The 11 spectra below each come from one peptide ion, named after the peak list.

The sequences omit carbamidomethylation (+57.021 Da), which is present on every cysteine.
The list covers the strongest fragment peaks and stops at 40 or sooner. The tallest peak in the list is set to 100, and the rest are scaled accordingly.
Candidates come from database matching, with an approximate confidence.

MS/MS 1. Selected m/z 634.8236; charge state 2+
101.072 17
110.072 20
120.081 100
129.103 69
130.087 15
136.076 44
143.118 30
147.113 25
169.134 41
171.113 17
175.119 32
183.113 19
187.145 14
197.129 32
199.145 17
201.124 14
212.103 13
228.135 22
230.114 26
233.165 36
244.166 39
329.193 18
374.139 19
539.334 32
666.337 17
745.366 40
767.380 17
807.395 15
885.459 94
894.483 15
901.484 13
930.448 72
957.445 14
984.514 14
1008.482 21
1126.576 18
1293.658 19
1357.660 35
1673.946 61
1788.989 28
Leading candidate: AAPVYTFWSAR
Confidence in the match: near certain, 99%
Calculated monoisotopic mass: 1267.6350 Da
Precursor neutral mass: 1267.633 Da
Peak assignments: 120.081 is Imm-F, 136.076 is Imm-Y, 175.119 is y1, 666.337 is y5, 767.380 is y6, 930.448 is y7, 1126.576 is y9

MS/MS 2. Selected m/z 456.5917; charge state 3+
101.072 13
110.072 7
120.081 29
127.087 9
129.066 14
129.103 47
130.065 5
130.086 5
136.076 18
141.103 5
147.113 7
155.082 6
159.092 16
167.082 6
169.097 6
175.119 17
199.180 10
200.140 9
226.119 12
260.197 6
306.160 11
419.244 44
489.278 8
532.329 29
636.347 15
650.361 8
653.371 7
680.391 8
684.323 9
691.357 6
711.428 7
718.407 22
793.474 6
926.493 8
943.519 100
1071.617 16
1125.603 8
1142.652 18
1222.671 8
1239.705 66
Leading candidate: AGPAKPQWIIMR
Confidence in the match: near certain, 99%
Calculated monoisotopic mass: 1366.7544 Da
Precursor neutral mass: 1366.753 Da
Peak assignments: 101.072 is a2, 127.087 is internal-GP-CO, 129.066 is b2, 141.103 is internal-PA-CO, 155.082 is internal-GP, 159.092 is Imm-W, 169.097 is internal-PA, 175.119 is y1, 200.140 is internal-AK, 226.119 is b3, 306.160 is y2, 419.244 is y3, 532.329 is y4, 650.361 is b7, 718.407 is y5, 926.493 is y7-NH3, 943.519 is y7, 1071.617 is y8, 1142.652 is y9, 1222.671 is y10-NH3, 1239.705 is y10

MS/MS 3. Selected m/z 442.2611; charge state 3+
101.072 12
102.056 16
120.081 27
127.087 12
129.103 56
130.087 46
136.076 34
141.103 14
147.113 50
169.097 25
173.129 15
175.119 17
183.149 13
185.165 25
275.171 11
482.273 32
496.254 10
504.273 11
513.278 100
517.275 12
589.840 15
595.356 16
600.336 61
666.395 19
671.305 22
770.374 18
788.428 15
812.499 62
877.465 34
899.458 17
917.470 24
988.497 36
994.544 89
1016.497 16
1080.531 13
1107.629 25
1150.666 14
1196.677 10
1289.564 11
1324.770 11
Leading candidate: RAVADIRPDLAK
Confidence in the match: very likely, 90%
Calculated monoisotopic mass: 1323.7623 Da
Precursor neutral mass: 1323.761 Da
Peak assignments: 129.103 is y1-H2O, 130.087 is y1-NH3, 147.113 is y1, 482.273 is internal-DIRP, 496.254 is b5-NH3, 513.278 is b5, 589.840 is b11 2+, 812.499 is y7, 994.544 is b9, 1107.629 is b10, 1150.666 is y11-H2O, 1324.770 is p

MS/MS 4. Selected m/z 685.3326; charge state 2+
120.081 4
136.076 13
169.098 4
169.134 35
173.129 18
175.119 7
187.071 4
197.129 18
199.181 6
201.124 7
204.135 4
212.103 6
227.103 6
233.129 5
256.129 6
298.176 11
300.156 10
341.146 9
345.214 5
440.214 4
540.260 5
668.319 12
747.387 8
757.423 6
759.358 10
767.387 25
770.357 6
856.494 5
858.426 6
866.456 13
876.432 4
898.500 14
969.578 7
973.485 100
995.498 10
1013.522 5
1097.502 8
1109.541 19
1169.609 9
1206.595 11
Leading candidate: YPNEVVQYMAR
Confidence in the match: near certain, 99%
Calculated monoisotopic mass: 1368.6496 Da
Precursor neutral mass: 1368.651 Da
Peak assignments: 136.076 is Imm-Y, 175.119 is y1, 233.129 is a2, 341.146 is internal-PNE, 440.214 is internal-PNEV, 540.260 is y4, 668.319 is y5, 767.387 is y6, 866.456 is y7, 995.498 is y8, 1109.541 is y9, 1206.595 is y10

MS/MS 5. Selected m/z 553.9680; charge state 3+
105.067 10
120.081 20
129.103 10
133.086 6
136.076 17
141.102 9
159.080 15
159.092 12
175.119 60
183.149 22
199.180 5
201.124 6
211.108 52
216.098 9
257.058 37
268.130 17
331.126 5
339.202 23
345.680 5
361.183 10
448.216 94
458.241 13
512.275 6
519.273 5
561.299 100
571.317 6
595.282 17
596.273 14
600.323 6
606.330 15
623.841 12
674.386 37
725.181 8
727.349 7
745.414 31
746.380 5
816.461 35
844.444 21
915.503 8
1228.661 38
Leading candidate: SQDTLSLVAALLSADR
Confidence in the match: near certain, 99%
Calculated monoisotopic mass: 1658.8839 Da
Precursor neutral mass: 1658.882 Da
Peak assignments: 175.119 is y1, 201.124 is internal-LS, 216.098 is b2, 331.126 is b3, 361.183 is y3, 448.216 is y4, 561.299 is y5, 674.386 is y6, 816.461 is y8, 844.444 is b8

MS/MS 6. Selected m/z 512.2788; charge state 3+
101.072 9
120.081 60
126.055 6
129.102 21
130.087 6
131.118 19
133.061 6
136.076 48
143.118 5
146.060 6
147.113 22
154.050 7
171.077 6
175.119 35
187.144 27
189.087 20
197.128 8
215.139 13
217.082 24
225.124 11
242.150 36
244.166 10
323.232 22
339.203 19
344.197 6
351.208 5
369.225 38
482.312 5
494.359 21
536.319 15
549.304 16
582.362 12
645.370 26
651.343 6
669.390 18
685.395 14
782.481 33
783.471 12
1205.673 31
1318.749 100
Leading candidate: SEIGRLDLDTLFR
Confidence in the match: very likely, 90%
Calculated monoisotopic mass: 1533.8151 Da
Precursor neutral mass: 1533.815 Da
Peak assignments: 120.081 is Imm-F, 175.119 is y1, 189.087 is a2, 217.082 is b2, 536.319 is y4, 651.343 is y5, 1205.673 is y10, 1318.749 is y11

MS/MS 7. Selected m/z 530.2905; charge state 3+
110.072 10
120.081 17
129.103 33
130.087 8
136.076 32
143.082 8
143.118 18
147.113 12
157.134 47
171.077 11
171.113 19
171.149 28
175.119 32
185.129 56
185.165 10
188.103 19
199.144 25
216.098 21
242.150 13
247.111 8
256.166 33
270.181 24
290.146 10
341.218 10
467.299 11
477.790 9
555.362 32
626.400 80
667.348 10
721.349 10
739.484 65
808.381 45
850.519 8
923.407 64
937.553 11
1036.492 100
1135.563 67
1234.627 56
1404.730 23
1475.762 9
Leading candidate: LAAVVVLDSSSKEDR
Confidence in the match: near certain, 99%
Calculated monoisotopic mass: 1587.8468 Da
Precursor neutral mass: 1587.850 Da
Peak assignments: 143.082 is internal-AA, 143.118 is internal-AV-CO, 157.134 is a2, 171.113 is internal-AV, 171.149 is internal-VV-CO, 175.119 is y1, 185.129 is b2, 199.144 is internal-VV, 242.150 is internal-AAV, 256.166 is b3, 270.181 is internal-AVV, 290.146 is y2, 341.218 is internal-AAVV, 667.348 is y12 2+, 721.349 is y6, 808.381 is y7, 923.407 is y8, 1036.492 is y9, 1135.563 is y10, 1234.627 is y11, 1404.730 is y13, 1475.762 is y14

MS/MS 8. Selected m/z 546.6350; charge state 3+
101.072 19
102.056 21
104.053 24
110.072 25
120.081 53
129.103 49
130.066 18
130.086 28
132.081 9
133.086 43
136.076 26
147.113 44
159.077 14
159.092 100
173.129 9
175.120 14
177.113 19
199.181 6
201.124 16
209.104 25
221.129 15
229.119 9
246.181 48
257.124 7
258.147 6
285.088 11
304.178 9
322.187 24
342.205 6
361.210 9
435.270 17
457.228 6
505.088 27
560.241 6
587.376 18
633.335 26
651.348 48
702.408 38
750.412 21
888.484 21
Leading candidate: HALISEVWDILDVK
Confidence in the match: near certain, 99%
Calculated monoisotopic mass: 1636.8825 Da
Precursor neutral mass: 1636.883 Da
Peak assignments: 102.056 is Imm-E, 110.072 is Imm-H, 129.103 is y1-H2O, 130.086 is y1-NH3, 147.113 is y1, 159.092 is Imm-W, 173.129 is internal-IS-CO, 201.124 is internal-IS, 209.104 is b2, 229.119 is internal-EV, 246.181 is y2, 304.178 is b3-H2O, 322.187 is b3, 342.205 is internal-DIL, 361.210 is y3, 435.270 is b4, 457.228 is internal-DILD, 587.376 is y5, 633.335 is b6-H2O, 651.348 is b6, 702.408 is y6, 750.412 is b7, 888.484 is y7

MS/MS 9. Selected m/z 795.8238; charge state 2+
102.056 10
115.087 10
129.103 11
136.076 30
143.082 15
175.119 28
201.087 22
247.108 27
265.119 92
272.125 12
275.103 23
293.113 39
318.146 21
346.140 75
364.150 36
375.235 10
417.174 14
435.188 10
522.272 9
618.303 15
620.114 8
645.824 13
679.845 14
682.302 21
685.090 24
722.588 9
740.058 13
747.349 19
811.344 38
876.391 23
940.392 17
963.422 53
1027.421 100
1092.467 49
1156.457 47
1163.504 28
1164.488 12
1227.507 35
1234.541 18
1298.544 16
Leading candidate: EYAAESEECM(+15.99)TVR
Confidence in the match: near certain, 99%
Calculated monoisotopic mass: 1589.6338 Da
Precursor neutral mass: 1589.633 Da
Peak assignments: 102.056 is a1, 115.087 is internal-AA-CO, 136.076 is Imm-Y, 143.082 is internal-AA, 175.119 is y1, 201.087 is internal-AE, 265.119 is a2, 272.125 is internal-AAE, 275.103 is b2-H2O, 293.113 is b2, 346.140 is b3-H2O, 364.150 is b3, 375.235 is y3, 417.174 is b4-H2O, 435.188 is b4, 522.272 is y4, 618.303 is y5-CH4SO, 682.302 is y5, 747.349 is y6-CH4SO, 811.344 is y6, 876.391 is y7-CH4SO, 940.392 is y7, 963.422 is y8-CH4SO, 1027.421 is y8, 1092.467 is y9-CH4SO, 1156.457 is y9, 1163.504 is y10-CH4SO, 1227.507 is y10, 1234.541 is y11-CH4SO, 1298.544 is y11

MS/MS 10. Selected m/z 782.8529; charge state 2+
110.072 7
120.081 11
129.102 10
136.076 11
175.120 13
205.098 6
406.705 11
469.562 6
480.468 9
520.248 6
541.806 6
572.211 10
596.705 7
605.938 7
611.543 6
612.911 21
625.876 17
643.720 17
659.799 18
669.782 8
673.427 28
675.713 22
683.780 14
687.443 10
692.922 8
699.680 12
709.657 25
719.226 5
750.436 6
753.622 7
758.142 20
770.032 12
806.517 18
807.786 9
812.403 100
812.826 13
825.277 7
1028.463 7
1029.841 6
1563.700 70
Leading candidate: GFASSSSEPPNSNQR
Confidence in the match: very likely, 90%
Calculated monoisotopic mass: 1563.6914 Da
Precursor neutral mass: 1563.691 Da
Peak assignments: 120.081 is Imm-F, 175.120 is y1, 205.098 is b2, 406.705 is y7 2+, 812.403 is y7

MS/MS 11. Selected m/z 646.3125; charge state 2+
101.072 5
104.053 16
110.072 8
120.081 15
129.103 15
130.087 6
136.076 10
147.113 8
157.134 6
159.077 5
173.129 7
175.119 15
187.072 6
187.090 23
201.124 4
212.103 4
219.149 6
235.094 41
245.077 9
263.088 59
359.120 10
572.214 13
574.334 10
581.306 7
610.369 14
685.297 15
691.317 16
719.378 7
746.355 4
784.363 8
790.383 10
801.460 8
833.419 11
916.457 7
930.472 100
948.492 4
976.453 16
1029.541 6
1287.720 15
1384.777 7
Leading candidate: MMVPNCAEIVK
Confidence in the match: near certain, 99%
Calculated monoisotopic mass: 1290.6134 Da
Precursor neutral mass: 1290.610 Da
Peak assignments: 104.053 is Imm-M, 129.103 is y1-H2O, 130.087 is y1-NH3, 147.113 is y1, 212.103 is internal-PN, 235.094 is a2, 245.077 is b2-H2O, 263.088 is b2, 572.214 is internal-PNCAE, 685.297 is internal-PNCAEI, 719.378 is y6, 833.419 is y7, 930.472 is y8, 1029.541 is y9

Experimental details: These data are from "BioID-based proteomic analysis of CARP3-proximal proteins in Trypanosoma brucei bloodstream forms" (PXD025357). Sample from Trypanosoma brucei. The peptides come from proteins digested with trypsin. For these measurements the instrument was Q Exactive. Charge deconvolution was applied to those fragments whose charge was readable.